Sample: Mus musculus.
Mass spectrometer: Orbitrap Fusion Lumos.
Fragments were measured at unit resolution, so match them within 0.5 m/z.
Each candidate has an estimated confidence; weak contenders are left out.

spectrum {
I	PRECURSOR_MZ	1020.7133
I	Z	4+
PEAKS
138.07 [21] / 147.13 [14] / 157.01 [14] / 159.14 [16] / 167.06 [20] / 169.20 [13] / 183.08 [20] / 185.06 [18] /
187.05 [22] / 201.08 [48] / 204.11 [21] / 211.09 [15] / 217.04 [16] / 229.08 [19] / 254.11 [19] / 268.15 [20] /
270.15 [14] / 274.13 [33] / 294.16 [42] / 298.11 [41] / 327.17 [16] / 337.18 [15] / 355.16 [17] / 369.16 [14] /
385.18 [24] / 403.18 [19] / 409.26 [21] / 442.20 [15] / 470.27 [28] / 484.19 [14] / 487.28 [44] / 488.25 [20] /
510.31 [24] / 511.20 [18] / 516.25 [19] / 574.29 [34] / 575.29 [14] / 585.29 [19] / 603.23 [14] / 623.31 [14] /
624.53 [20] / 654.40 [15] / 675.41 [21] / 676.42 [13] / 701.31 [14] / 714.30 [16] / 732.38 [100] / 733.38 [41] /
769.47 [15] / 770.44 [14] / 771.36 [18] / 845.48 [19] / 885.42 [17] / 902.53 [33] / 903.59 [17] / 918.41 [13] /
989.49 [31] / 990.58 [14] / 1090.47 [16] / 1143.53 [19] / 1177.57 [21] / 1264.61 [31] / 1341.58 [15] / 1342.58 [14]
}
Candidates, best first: no reliable match